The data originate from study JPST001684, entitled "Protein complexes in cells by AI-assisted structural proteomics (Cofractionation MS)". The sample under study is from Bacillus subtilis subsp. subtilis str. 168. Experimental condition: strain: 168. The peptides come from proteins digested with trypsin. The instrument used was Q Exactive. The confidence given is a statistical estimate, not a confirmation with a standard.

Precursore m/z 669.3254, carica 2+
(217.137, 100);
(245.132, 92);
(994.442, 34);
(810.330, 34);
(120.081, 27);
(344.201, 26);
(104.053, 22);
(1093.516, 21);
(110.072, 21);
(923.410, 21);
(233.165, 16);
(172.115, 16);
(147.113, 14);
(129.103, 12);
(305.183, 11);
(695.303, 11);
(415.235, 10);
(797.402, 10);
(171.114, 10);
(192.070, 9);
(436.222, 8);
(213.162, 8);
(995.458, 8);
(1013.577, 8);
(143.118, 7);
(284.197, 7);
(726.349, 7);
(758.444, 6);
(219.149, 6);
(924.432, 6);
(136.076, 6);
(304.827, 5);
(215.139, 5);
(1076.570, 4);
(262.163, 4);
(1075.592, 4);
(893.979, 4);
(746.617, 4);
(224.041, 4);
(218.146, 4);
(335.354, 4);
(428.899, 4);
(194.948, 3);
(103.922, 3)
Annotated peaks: 147.11: y1 | 305.18: y3 | 436.22: y4 | 695.30: y7 | 810.33: y8 | 923.41: y9 | 994.44: y10 | 1093.52: y11 | 245.13: b2 | 344.20: b3 | 415.24: b4 | 129.10: y1-H2O | 217.14: a2 | 143.12: VA-CO internal | 171.11: VA internal | 213.16: LV internal | 284.20: LVA internal | 104.05: Imm-M
Possible identities:
1. MLVAIDGSDMSAK (confidence 0.99)
PTMs: none; Precursor mass error: -0.3 ppm; Explained intensity: 69%; Bond coverage: 8 of 12; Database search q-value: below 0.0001; Protein match: Universal stress protein YxiE (yxiE, P42297); Protein positions: 5-17; Taxon: Bacillus subtilis; Measured neutral mass: 1336.636 Da; Order taken from the database: M1-L2, G7-D9, S11-A12